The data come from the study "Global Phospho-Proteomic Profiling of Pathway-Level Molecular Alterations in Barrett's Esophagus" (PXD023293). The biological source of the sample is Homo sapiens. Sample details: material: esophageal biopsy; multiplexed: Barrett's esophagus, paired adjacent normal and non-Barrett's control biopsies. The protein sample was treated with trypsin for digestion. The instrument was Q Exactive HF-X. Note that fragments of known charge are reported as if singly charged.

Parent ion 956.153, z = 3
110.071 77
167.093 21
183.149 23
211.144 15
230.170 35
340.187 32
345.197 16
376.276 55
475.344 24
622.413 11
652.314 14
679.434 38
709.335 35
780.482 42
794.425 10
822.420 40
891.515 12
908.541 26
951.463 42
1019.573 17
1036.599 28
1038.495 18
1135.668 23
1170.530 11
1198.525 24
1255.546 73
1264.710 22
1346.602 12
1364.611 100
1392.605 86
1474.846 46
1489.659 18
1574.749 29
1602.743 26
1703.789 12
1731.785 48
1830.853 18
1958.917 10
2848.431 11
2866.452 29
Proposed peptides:
1) [+229.1629]-DSGYGIESC[+57.0215]GHPIEVQQTGFVK[+229.1629] | 99%
Molecular formula: C120[13C]8H198N30[15N]2O40S | Bonds covered: 19 of 21 | From protein: Desmoglein-3 (DSG3, P32926) | Species: Homo sapiens
Fragment matches:
m/z 110.071: imm. H
m/z 183.149: PI-CO internal
m/z 211.144: PI internal
m/z 230.170: cleaved tag
m/z 340.187: PIE internal
m/z 345.197: b1
m/z 376.276: y1
m/z 475.344: y2
m/z 622.413: y3
m/z 652.314: b4
m/z 679.434: y4
m/z 709.335: b5
m/z 780.482: y5
m/z 794.425: a6
m/z 822.420: b6
m/z 891.515: y6-NH3
m/z 908.541: y6
m/z 951.463: b7
m/z 1019.573: y7-NH3
m/z 1036.599: y7
m/z 1038.495: b8
m/z 1135.668: y8
m/z 1170.530: a9
m/z 1198.525: b9
m/z 1255.546: b10
m/z 1264.710: y9
m/z 1364.611: a11
m/z 1392.605: b11
m/z 1474.846: y11
m/z 1489.659: b12
m/z 1574.749: a13
m/z 1602.743: b13
m/z 1703.789: a14
m/z 1731.785: b14
m/z 1830.853: b15
m/z 1958.917: b16
m/z 2866.452: parent